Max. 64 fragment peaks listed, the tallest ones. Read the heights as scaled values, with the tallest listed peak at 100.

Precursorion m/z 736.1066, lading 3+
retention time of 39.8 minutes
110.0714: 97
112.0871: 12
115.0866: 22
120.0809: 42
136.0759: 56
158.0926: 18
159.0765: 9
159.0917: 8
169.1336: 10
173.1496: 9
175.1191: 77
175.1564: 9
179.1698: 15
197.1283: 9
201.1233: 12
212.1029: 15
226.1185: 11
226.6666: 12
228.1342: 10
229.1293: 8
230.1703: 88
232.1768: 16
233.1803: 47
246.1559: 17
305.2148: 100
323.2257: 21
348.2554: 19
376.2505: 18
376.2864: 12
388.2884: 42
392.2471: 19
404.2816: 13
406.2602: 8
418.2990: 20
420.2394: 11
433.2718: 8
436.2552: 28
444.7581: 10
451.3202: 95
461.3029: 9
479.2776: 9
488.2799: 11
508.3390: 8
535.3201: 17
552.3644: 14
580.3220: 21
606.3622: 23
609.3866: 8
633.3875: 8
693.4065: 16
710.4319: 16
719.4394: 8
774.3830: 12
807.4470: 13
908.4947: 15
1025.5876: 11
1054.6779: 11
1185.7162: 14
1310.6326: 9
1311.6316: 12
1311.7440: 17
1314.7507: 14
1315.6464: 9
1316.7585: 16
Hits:
- (+304.21)-SSTINTIMGNK(+304.21)K(+304.21) - 99%
Formula: C77[13C]21H171N19[15N]6O28S
Theoretical neutral mass: 2205.2973 Da
Error: +0.3 ppm
Bond coverage: 9 of 11
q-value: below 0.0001
Peak identities: 305.2148 (whole tag) | 451.3202 (y1) | 580.3220 (b3) | 392.2471 (b1) | 693.4065 (b4) | 908.4947 (b6) | 1185.7162 (y5) | 807.4470 (b5) | 1054.6779 (y4) | 479.2776 (b2)

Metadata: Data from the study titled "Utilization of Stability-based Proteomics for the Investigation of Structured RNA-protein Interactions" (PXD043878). In terms of species, the sample is from Homo sapiens. Sample conditions: strain: LNCaP; material: nuclear lysate. Peptides were produced with trypsin as the protease. Acquisition: HCD on Orbitrap Exploris 480.